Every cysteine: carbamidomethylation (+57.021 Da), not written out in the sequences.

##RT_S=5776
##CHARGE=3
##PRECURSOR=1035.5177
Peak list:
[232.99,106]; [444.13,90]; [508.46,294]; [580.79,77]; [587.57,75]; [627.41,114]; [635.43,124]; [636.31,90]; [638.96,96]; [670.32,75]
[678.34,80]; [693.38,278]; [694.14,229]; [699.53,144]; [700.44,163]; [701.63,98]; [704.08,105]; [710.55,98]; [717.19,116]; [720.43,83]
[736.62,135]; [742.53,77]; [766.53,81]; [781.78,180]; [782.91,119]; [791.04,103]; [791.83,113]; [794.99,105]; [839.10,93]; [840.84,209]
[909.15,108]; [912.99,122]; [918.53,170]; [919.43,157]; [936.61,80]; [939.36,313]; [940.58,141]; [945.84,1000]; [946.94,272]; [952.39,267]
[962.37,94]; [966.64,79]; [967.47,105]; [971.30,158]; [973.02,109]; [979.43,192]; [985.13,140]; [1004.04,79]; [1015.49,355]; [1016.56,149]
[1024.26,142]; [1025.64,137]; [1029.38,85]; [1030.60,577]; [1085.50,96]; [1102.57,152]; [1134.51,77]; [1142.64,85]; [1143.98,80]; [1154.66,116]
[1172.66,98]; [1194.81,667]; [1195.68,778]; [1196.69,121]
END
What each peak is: 508.46 [y9²⁺], 693.38 [y13²⁺], 717.19 [b7], 720.43 [y6], 909.15 [b17²⁺], 912.99 [y25³⁺], 918.53 [y8 or y17²⁺], 939.36 [y26-H2O³⁺], 952.39 [b18²⁺], 967.47 [y18²⁺], 1015.49 [y9], 1016.56 [y9+i], 1025.64 [b10], 1102.57 [y10], 1142.64 [b22²⁺], 1172.66 [b11], 1194.81 [y22²⁺]
Assignment: LGTPSNM[Oxidation]PPNFPYISSPSVSPPTPEPLHK
Match confidence: 0.90
Formula: C141H214N34O43S
Monoisotopic mass: 3103.5325 Da
Bond coverage: 11 of 28
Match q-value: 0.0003
Species: Homo sapiens
Neutral mass: 3103.531 Da
Residues whose order the peaks leave open: L1-P4, S5-M7, P8-N10, P12-S16, P24-K29

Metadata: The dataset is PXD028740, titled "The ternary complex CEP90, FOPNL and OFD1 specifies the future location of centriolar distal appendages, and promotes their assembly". The biological source of the sample is Homo sapiens. The sample: strain: HEK293 Flp-In T-REx; material: centrosome-nucleus complexes; extract: streptavidin pull-down (BioID). The enzyme used for digestion was trypsin. Recorded with CID fragmentation (instrument: Orbitrap Fusion). Expect fragment mass errors of up to 0.5 m/z.